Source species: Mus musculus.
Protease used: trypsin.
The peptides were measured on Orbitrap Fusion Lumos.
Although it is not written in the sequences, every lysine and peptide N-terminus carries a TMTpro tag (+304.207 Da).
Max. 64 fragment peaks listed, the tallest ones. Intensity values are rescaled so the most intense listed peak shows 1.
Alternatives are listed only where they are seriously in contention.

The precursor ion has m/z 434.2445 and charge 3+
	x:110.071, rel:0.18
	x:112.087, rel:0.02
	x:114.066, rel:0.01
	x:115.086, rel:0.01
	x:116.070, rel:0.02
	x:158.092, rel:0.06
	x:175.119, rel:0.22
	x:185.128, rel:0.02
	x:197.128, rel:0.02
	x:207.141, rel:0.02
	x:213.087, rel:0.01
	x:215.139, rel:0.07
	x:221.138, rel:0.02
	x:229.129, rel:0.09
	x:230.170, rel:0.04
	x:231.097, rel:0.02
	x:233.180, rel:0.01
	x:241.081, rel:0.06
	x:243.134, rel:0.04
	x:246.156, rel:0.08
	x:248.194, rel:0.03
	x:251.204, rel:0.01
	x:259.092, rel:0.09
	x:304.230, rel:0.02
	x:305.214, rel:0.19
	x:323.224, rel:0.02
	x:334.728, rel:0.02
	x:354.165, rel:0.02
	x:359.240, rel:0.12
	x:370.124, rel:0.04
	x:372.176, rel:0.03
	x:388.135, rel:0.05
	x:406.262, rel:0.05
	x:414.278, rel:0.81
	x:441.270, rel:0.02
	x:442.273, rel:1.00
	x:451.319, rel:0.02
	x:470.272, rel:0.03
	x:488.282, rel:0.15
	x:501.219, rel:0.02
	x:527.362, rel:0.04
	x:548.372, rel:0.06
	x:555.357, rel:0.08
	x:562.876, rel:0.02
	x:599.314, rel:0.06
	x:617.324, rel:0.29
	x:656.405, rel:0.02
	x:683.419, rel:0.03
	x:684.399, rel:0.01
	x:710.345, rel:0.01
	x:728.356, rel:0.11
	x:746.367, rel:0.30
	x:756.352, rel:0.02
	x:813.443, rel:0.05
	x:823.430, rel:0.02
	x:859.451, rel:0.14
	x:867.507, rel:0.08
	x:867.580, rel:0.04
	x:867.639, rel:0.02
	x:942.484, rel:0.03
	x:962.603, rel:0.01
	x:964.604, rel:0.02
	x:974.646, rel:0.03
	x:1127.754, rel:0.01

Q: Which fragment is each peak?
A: 110.071: immonium H; 112.087: immonium R-17; 158.092: y1-17; 175.119: y1; 185.128: internal IA; 215.139: internal LE-28; 229.129: y2-17; 231.097: internal EE-28; 241.081: internal EE-18; 243.134: internal LE; 246.156: y2; 259.092: internal EE; 305.214: cleaved tag; 354.165: internal LEE-18; 359.240: y3; 370.124: internal EEE-18; 372.176: internal LEE; 388.135: internal EEE; 414.278: a1; 442.273: b1; 470.272: y4-18; 488.282: y4; 501.219: internal LEEE; 527.362: a2; 555.357: b2; 599.314: y5-18; 617.324: y5; 656.405: a3; 684.399: b3; 728.356: y6-18; 746.367: y6; 813.443: b4; 859.451: y7; 942.484: b5

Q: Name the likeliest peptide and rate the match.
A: HLEEEIAR
Probability correct: 99%

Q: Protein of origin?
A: Mitofusin-1 (Mfn1, Q811U4), residues 690 to 697.

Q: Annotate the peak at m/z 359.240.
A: m/z 359.240 is identified as y3, representing the last 3 residues (IAR), charge 1+.

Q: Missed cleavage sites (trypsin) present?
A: The peptide contains none.